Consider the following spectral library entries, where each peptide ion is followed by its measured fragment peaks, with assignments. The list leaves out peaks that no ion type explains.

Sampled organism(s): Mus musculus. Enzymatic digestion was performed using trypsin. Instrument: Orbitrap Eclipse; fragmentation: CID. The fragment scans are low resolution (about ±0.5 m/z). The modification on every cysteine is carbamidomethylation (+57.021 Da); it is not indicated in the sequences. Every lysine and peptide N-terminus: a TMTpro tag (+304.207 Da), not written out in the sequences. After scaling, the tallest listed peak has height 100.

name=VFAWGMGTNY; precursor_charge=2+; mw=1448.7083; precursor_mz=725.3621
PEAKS
279.02 [15] = y2-NH3+
404.36 [21] = b1+
437.10 [11] = y4-NH3+
454.15 [27] = y4+
642.20 [56] = y6+
716.37 [100] = precursor-H2O++
808.58 [76] = b4+
828.48 [11] = y7+
865.46 [28] = b5+
996.51 [99] = b6+
1046.53 [22] = y9+
1053.40 [14] = b7+
1154.49 [35] = b8+
Estimated confidence: almost certain